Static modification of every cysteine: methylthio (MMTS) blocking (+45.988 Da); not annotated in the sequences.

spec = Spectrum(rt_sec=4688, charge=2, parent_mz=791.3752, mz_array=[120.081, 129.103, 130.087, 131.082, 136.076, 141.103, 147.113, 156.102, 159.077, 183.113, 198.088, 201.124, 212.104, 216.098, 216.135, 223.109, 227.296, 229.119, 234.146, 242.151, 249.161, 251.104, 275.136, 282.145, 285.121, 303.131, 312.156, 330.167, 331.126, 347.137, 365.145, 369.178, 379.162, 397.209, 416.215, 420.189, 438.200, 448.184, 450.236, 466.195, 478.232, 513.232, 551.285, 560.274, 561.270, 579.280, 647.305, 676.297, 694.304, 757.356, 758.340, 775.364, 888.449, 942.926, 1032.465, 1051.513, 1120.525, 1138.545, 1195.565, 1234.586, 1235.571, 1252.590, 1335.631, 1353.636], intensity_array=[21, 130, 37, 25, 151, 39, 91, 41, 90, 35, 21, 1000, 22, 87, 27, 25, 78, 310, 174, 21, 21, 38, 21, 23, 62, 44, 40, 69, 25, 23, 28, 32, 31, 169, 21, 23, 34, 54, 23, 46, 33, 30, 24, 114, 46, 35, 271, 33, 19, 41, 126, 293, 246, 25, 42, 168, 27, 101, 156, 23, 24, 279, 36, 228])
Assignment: DITGGSYIQSYYSK
Certainty: confident
Modified residues: none
Formula: C71H104N16O25
Theoretical neutral mass: 1580.7359 Da
Precursor mass error: -0.0 ppm
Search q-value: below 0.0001
Observed mass: 1580.736 Da
Order not shown by the fragments: D1-I2
Marked peaks:
129.103 → y1-H2O
130.087 → y1-NH3
131.082 → internal-TG-CO
136.076 → imm. Y
147.113 → y1
159.077 → internal-TG
198.088 → internal-QS-H2O
201.124 → a2
216.098 → internal-QS
216.135 → y2-H2O
223.109 → internal-SY-CO
229.119 → b2
234.146 → y2
242.151 → internal-IQ
251.104 → internal-SY
303.131 → internal-TGGS
312.156 → b3-H2O
330.167 → b3
365.145 → internal-GGSY
369.178 → b4-H2O
379.162 → internal-QSY
397.209 → y3
513.232 → b6-H2O
560.274 → y4
647.305 → y5
676.297 → b7-H2O
694.304 → b7
757.356 → y6-H2O
758.340 → y6-NH3
775.364 → y6
888.449 → y7
1051.513 → y8
1120.525 → y9-H2O
1138.545 → y9
1195.565 → y10
1234.586 → y11-H2O
1235.571 → y11-NH3
1252.590 → y11
1335.631 → y12-H2O
1353.636 → y12

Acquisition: The material is from Arabidopsis thaliana. Sample conditions: strain: Col-0; material: seedlings, 7-day-old; extract: streptavidin pull-down of biotinylated proteins, on-bead trypsin digest. Digestion of the proteins employed trypsin. MS/MS on Orbitrap Exploris 480, fragmentation by HCD.